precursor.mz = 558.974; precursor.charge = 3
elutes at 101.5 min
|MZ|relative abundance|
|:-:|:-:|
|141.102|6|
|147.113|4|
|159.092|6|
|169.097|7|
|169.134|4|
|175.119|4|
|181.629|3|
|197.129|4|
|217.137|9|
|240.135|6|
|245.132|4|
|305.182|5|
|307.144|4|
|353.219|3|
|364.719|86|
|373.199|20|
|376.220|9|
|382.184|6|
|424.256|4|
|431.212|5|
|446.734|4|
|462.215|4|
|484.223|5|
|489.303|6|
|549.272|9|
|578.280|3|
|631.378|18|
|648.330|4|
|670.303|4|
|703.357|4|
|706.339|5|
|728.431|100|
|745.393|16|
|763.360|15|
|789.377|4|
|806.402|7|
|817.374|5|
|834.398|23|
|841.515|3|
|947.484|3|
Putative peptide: MLWFQGAIPAAIASAK (0.99)
Formula: C79H123N19O19S; Bonds covered: 12 of 15; Protein: UBX domain-containing protein 4 (Ubxn4, G3GZQ8); Position in protein: 1-16; Organism: Cricetulus griseus; Neutral mass: 1673.900 Da
Fragment annotation: 728.431 [y8] | 364.719 [y8++] | 834.398 [b7] | 631.378 [y7] | 763.360 [b6] | 217.137 [a2] | 376.220 [y4] | 169.097 [internal PA] | 806.402 [a7] | 159.092 [imm W] | 240.135 [internal PAA] | 141.102 [internal PA-CO] | 489.303 [y5] | 305.182 [y3] | 817.374 [b7-NH3] | 706.339 [b5] | 431.212 [b3] | 462.215 [internal WFQ] | 147.113 [y1] | 424.256 [internal PAAIA] | 245.132 [b2] | 353.219 [internal AIPA] | 947.484 [b8] | 841.515 [y9] | 578.280 [b4]

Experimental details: Organism of origin: Cricetulus griseus. Proteolytic enzyme: trypsin. Precursors were fragmented using HCD; instrument: Orbitrap Eclipse.